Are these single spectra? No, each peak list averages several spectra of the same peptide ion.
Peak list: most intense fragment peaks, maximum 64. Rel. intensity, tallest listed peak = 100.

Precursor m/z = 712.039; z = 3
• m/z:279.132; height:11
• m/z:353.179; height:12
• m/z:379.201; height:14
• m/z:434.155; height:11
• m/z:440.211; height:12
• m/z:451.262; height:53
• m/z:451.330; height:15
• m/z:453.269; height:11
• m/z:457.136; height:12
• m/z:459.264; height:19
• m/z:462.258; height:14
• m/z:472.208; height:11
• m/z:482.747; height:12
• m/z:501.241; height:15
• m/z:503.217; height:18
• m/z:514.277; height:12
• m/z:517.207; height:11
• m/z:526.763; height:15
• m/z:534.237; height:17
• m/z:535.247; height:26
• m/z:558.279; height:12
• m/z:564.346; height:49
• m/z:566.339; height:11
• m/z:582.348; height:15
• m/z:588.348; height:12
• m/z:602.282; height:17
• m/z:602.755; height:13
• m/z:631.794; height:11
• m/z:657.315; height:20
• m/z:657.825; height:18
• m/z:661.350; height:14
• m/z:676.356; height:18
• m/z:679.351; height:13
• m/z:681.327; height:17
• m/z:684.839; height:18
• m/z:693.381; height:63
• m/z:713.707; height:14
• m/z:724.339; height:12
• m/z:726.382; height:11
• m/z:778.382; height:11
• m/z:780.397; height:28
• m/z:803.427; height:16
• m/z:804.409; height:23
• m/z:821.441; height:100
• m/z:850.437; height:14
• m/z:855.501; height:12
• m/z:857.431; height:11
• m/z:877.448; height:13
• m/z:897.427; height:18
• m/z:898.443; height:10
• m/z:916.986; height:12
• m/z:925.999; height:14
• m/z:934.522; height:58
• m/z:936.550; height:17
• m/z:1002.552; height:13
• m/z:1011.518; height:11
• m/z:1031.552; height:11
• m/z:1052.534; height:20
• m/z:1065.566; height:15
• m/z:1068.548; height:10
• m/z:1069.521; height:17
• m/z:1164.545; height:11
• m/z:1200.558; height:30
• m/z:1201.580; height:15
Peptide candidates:
1. GPMPANLLTSSMLQELYIR (prob. 90%)
Modifications: none | Theoretical neutral mass: 2133.0962 Da | Order not fixed by the main ion series: G1-L7, L8-S11, Y17-R19
Assignments: 451.26 -> y3, 564.35 -> y4, 676.36 -> y5-NH3, 681.33 -> b7, 693.38 -> y5, 803.43 -> y6-H2O, 804.41 -> y6-NH3, 821.44 -> y6, 877.45 -> b9-H2O, 934.52 -> y7, 1065.57 -> y8, 1069.52 -> b11, 1200.56 -> b12, 1201.58 -> b12 iso1

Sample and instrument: Sample source (organism): Zea mays. The fragmentation method was CID.